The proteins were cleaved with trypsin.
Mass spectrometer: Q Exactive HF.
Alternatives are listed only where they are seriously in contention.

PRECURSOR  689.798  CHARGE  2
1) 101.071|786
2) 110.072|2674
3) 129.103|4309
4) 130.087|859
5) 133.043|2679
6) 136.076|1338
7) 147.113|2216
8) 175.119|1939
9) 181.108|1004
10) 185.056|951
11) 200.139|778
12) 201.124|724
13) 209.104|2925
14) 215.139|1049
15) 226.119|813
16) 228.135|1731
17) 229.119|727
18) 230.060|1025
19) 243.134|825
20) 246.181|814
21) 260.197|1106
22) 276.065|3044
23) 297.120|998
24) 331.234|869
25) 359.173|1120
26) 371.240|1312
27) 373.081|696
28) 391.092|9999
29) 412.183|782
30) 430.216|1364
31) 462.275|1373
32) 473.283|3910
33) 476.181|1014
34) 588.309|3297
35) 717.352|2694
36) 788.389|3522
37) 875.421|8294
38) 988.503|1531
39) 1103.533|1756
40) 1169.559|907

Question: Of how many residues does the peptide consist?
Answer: It contains 12 residues.

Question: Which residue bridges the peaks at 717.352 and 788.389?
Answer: Difference 71.037, in line with alanine (A) (residue mass 71.037).

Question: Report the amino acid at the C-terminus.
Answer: Arginine, symbol R.

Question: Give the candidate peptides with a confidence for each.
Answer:
1. C[Carbamidomethyl]DDLSAEN[Deamidated]GQLR: firm, 99%

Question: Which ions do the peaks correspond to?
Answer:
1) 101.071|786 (Imm-Q)
2) 110.072|2674 (none)
3) 129.103|4309 (none)
4) 130.087|859 (none)
5) 133.043|2679 (a1)
6) 136.076|1338 (none)
7) 147.113|2216 (none)
8) 175.119|1939 (y1)
9) 181.108|1004 (none)
10) 185.056|951 (none)
11) 200.139|778 (none)
12) 201.124|724 (int. LS)
13) 209.104|2925 (none)
14) 215.139|1049 (none)
15) 226.119|813 (none)
16) 228.135|1731 (none)
17) 229.119|727 (int. DL)
18) 230.060|1025 (none)
19) 243.134|825 (none)
20) 246.181|814 (none)
21) 260.197|1106 (none)
22) 276.065|3044 (b2)
23) 297.120|998 (none)
24) 331.234|869 (none)
25) 359.173|1120 (none)
26) 371.240|1312 (none)
27) 373.081|696 (b3-H2O)
28) 391.092|9999 (b3)
29) 412.183|782 (none)
30) 430.216|1364 (none)
31) 462.275|1373 (none)
32) 473.283|3910 (y4)
33) 476.181|1014 (none)
34) 588.309|3297 (y5)
35) 717.352|2694 (y6)
36) 788.389|3522 (y7)
37) 875.421|8294 (y8)
38) 988.503|1531 (y9)
39) 1103.533|1756 (y10)
40) 1169.559|907 (none)

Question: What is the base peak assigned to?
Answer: The peak at m/z 391.092 comes from b3, that is, the first 3 residues (CDD), charge 1+.

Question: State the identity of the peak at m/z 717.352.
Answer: Identity of m/z 717.352: y6 - the last 6 residues (ENGQLR), charge 1+.

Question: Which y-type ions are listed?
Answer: y1, y4, y5, y6, y7, y8, y9 and y10.